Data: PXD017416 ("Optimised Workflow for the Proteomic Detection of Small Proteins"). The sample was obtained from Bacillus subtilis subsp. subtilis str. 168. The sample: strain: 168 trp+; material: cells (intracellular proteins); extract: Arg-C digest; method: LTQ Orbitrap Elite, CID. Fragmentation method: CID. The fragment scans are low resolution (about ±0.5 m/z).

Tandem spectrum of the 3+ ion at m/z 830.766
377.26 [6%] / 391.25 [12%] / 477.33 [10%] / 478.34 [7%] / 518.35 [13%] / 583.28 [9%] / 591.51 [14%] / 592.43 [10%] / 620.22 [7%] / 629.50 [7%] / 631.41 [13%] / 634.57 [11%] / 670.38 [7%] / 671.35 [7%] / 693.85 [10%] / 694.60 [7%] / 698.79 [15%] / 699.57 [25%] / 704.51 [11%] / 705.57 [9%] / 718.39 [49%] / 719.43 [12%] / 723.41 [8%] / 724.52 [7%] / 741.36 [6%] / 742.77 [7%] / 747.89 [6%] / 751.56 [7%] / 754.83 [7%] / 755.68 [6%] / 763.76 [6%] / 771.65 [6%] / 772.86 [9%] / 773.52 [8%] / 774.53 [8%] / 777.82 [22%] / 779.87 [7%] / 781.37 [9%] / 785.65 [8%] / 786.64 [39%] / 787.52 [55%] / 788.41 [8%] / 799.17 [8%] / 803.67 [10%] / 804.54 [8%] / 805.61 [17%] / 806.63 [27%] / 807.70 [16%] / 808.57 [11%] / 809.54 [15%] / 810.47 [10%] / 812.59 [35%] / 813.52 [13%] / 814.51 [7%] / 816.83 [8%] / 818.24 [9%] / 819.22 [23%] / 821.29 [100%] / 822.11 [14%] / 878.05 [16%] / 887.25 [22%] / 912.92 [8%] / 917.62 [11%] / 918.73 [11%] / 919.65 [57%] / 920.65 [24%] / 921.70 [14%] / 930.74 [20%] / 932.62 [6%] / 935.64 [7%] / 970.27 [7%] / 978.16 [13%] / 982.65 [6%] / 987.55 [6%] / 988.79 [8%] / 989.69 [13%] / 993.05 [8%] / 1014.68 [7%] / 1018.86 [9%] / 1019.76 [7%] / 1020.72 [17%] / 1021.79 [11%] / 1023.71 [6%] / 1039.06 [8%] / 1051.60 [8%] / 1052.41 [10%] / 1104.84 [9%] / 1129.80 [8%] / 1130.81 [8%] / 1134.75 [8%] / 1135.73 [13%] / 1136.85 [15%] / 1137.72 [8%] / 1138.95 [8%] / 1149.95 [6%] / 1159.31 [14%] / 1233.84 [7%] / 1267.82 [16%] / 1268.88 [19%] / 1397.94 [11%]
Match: ATGATLKYIPLQEDGTISLEDVR (prob. 0.99)
Mods: none | Formula: C109H180N28O38 | Calculated mass: 2489.3013 Da | Matched intensity: 28% | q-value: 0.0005 | Protein's organism: Bacillus subtilis
Peak assignments: 919.65 [b9], 718.39 [y6], 786.64 [y14++], 806.63 [b8], 920.65 [b9 isotope], 887.25 [b17++], 930.74 [b18++], 807.70 [b8 isotope], 631.41 [y5], 989.69 [y9], 518.35 [y4], 719.43 [y6 isotope], 693.85 [b13++], 1104.84 [y10], 988.79 [y17++], 1051.60 [b20++], 1129.80 [b11], 751.56 [b14++], 629.50 [b12++], 1233.84 [y11], 932.62 [y8]